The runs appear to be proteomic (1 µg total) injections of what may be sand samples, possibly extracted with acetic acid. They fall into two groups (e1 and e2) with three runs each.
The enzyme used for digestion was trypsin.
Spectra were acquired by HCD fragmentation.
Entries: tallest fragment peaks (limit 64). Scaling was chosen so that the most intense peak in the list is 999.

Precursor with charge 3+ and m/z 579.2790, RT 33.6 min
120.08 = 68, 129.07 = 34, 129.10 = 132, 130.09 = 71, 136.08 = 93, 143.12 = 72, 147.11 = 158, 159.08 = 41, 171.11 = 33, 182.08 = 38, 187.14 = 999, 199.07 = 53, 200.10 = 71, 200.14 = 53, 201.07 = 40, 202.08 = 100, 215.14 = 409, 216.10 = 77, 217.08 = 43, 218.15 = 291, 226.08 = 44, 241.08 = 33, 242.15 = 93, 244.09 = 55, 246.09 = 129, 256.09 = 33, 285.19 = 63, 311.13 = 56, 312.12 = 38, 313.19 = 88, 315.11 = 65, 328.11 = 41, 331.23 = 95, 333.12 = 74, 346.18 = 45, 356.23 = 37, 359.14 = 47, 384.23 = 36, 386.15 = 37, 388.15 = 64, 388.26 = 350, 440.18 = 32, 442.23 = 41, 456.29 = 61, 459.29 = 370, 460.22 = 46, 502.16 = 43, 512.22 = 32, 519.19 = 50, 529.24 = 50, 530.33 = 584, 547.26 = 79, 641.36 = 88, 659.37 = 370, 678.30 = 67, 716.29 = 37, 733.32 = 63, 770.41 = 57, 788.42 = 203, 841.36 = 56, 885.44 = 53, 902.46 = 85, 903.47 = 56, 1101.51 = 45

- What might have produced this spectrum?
  * TLMNSADTNEEAAGLAK: confident, 99%

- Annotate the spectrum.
  129.07 is AG internal, 129.10 is y1-H2O, 130.09 is y1-NH3, 143.12 is GL-CO internal, 147.11 is y1, 159.08 is SA internal, 171.11 is GL internal, 187.14 is a2, 199.07 is DT-H2O internal, 200.10 is AAG internal, 200.14 is y2-H2O, 202.08 is NS internal, 215.14 is b2, 216.10 is TN internal, 217.08 is DT internal, 218.15 is y2, 226.08 is NE-H2O internal, 242.15 is AGL internal, 244.09 is NE internal, 246.09 is MN internal, 313.19 is AAGL internal, 315.11 is MNS-H2O internal, 331.23 is y3, 333.12 is MNS internal, 346.18 is b3, 388.15 is NSAD internal, 388.26 is y4, 459.29 is y5, 460.22 is b4, 529.24 is b5-H2O, 530.33 is y6, 547.26 is b5, 641.36 is y7-H2O, 659.37 is y7, 733.32 is b7, 770.41 is y8-H2O, 788.42 is y8, 885.44 is y9-NH3, 902.46 is y9, 1101.51 is y11-NH3

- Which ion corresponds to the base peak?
  The identity of the m/z 187.14 peak is a2: the first 2 residues (TL), charge 1+, minus CO.

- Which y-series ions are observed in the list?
  y1, y2, y3, y4, y5, y6, y7, y8 and y9.

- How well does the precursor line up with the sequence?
  Using the theoretical m/z of 579.2771, one obtains an error of +3.3 ppm.

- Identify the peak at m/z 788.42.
  The peak at m/z 788.42 is assigned to y8, which represents the last 8 residues (EEAAGLAK), charge 1+.